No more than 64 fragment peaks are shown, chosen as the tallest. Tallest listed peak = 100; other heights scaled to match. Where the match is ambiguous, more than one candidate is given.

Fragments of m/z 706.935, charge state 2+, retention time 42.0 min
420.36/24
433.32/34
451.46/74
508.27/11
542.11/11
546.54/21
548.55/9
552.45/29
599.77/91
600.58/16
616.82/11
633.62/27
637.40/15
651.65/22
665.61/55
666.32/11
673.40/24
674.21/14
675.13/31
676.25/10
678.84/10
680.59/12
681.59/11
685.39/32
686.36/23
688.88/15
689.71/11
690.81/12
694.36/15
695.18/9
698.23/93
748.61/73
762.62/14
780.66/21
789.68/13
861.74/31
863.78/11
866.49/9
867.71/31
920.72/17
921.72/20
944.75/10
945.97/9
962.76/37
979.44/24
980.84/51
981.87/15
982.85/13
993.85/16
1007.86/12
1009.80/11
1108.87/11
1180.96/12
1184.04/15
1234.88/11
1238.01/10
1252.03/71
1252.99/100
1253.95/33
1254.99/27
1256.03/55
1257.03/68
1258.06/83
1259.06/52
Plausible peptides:
#1 [TMTpro]-QLSDLTK[TMTpro] | 98%
Mods: a TMTpro tag on the N-terminus and a TMTpro tag on K7
Molecular formula: C50[13C]14H111N11[15N]4O19
Bond coverage: 6 of 6
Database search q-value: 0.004
Protein match: Zinc finger protein 195 (ZNF195, O14628)
Residues: 505-511
Measured neutral mass: 1411.855 Da
Peak labels:
ion	m/z
y1	451.46
y2	552.45
y3	665.61
y4	780.66
y5	867.71
y6	980.84
b1	433.32
b2	546.54
b3	633.62
b4	748.61
b5	861.74
b6	962.76
y4-H2O	762.62
b6-H2O	944.75
p-H2O++	698.23
y6 isotope	981.87

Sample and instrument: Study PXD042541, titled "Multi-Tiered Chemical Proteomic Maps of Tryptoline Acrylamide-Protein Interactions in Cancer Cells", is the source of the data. Organism(s): Homo sapiens. Conditions of this sample: strain: Ramos; material: cells. Proteolysis was carried out with trypsin. Fragmentation | CID. MS2 resolution: low (0.5 m/z tolerance).